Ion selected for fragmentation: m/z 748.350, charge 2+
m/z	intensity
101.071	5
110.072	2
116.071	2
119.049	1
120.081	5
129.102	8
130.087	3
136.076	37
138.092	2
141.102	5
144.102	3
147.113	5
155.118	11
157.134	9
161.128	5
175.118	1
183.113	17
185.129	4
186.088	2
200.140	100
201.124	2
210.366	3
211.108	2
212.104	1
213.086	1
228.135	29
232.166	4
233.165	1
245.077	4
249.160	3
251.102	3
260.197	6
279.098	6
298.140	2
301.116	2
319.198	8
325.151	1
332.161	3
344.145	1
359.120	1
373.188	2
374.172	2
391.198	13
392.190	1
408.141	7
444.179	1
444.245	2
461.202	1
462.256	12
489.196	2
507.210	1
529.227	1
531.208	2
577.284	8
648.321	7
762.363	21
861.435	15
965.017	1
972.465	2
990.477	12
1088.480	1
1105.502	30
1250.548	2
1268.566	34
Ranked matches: no reliable match
Neutral mass: 1494.685 Da

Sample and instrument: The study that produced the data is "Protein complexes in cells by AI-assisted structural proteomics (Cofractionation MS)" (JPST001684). The sample was sourced from Bacillus subtilis subsp. subtilis str. 168. The sample: strain: 168. Enzyme: trypsin. Recorded on Q Exactive.